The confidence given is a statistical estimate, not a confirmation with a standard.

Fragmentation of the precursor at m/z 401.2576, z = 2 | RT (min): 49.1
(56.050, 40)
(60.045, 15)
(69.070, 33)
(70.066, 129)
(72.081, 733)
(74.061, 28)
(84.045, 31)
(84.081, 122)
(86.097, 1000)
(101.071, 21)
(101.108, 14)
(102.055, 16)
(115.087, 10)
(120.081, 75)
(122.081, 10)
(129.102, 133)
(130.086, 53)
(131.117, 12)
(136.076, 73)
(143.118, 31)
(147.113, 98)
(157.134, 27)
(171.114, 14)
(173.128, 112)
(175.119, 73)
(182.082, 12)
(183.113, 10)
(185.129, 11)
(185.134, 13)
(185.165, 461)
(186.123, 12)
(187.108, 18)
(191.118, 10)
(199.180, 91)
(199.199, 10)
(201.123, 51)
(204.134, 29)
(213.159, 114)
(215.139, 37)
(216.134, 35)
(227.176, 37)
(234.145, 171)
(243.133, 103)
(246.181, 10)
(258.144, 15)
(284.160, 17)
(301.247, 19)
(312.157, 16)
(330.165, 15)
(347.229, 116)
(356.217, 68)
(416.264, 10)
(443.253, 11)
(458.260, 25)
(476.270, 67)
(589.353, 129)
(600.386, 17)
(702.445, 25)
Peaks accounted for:
y1: 147.113
y2: 234.145
y3: 347.229
y4: 476.270
y5: 589.353
y6: 702.445
b2: 213.159
y1-H2O: 129.102
y1-NH3: 130.086
y2-H2O: 216.134
y4-H2O: 458.260
a2: 185.165
int IS-CO: 173.128
int IS-H2O: 183.113
int LI-CO: 199.180
int IS: 201.123
int IE-CO: 215.139
int LI: 227.176
int IE: 243.133
int EIS-H2O: 312.157
int EIS: 330.165
int LIE: 356.217
int IEIS: 443.253
imm. S: 60.045
imm. V: 72.081
imm. E-H2O: 84.045
imm. K-NH3: 84.081
imm. L/I: 86.097
imm. K: 101.108
imm. E: 102.055
Sequence: VLIEISK 99%
Bond coverage: 6 of 6

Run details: Sample details: method: Q Exactive HF. Proteolysis was carried out with trypsin. The technique used to fragment the peptides was HCD.